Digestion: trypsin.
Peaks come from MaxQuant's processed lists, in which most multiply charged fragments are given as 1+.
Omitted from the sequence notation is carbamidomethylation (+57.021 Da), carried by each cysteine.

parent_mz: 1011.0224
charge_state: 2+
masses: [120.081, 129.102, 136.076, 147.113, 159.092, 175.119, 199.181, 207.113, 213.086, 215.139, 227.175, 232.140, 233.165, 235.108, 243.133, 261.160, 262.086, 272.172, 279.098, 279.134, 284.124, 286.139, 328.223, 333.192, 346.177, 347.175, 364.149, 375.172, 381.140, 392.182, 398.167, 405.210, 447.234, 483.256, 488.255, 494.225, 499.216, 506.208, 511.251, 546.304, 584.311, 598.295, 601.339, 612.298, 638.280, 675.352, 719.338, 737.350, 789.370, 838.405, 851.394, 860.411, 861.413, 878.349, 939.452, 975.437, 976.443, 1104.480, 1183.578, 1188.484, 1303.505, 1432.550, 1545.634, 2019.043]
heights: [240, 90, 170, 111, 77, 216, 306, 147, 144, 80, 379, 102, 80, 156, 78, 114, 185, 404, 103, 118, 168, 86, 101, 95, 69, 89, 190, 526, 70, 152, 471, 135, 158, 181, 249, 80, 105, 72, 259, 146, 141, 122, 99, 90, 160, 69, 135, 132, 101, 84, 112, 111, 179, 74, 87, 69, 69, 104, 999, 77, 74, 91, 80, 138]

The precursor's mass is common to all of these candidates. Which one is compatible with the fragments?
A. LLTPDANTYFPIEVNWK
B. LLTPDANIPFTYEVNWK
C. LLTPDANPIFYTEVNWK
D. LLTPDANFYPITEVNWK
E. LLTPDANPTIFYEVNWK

Candidate B. Per candidate, the matched b and y ions number 7 for A, 10 for B, 8 for C, 7 for D and 8 for E.

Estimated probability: 0.99
Assigned peaks: y9 at 1183.578 | internal-PDAN at 398.167 | b2 at 227.175 | a2 at 199.181 | internal-PDANI at 511.251 | immonium F at 120.081 | immonium Y at 136.076 | internal-PDA at 284.124 | internal-PFTYE at 638.280 | y3 at 447.234 | internal-YEV at 392.182 | y4 at 546.304 | internal-PFTYEV at 737.350 | y1 at 147.113 | b3 at 328.223 | y2 at 333.192 | y1-H2O at 129.102 | y7 at 939.452 | y6 at 838.405 | immonium W at 159.092 | internal-PFT at 346.177 | y5 at 675.352